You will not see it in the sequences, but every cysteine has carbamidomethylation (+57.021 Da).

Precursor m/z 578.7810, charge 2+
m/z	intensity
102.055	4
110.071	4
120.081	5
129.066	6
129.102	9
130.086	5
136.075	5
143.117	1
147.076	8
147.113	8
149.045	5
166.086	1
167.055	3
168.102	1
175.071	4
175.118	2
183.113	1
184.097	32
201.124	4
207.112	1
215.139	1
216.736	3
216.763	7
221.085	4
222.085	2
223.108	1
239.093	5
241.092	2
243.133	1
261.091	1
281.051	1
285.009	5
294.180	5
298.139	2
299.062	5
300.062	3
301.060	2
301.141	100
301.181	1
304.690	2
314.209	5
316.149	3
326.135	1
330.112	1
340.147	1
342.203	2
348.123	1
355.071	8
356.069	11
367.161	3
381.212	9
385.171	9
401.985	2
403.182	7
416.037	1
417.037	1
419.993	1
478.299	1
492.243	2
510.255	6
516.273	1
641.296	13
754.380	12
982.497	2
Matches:
#1 SSK[Succinyl]IMESFK	99%
Mods: succinylation on K3
Bonds covered: 7 of 8
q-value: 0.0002
Measured neutral mass: 1155.547 Da
Order taken from the database: none
Assigned peaks:
102.055	4	Imm-E
110.071	4	?
120.081	5	Imm-F
129.066	6	?
129.102	9	y1-H2O
130.086	5	y1-NH3
136.075	5	?
143.117	1	?
147.076	8	a2
147.113	8	y1
149.045	5	?
166.086	1	?
167.055	3	?
168.102	1	?
175.071	4	b2
175.118	2	?
183.113	1	?
184.097	32	?
201.124	4	?
207.112	1	?
215.139	1	?
216.736	3	?
216.763	7	?
221.085	4	?
222.085	2	?
223.108	1	?
239.093	5	?
241.092	2	?
243.133	1	?
261.091	1	?
281.051	1	?
285.009	5	?
294.180	5	y2
298.139	2	?
299.062	5	?
300.062	3	?
301.060	2	?
301.141	100	?
301.181	1	?
304.690	2	?
314.209	5	?
316.149	3	?
326.135	1	?
330.112	1	internal-MES-H2O
340.147	1	?
342.203	2	?
348.123	1	internal-MES
355.071	8	?
356.069	11	?
367.161	3	?
381.212	9	y3
385.171	9	b3-H2O
401.985	2	?
403.182	7	b3
416.037	1	?
417.037	1	?
419.993	1	?
478.299	1	?
492.243	2	y4-H2O
510.255	6	y4
516.273	1	?
641.296	13	y5
754.380	12	y6
982.497	2	y7

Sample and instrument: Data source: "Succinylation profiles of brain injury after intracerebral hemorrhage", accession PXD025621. The biological material was derived from Mus musculus. Sample conditions: strain: C57BL/6; material: brain tissue; treatment: sham (saline injection); time: 3 days after surgery; extract: succinyllysine-enriched peptides. Enzymatic digestion was performed using trypsin. Instrument: Q Exactive HF; fragmentation: HCD.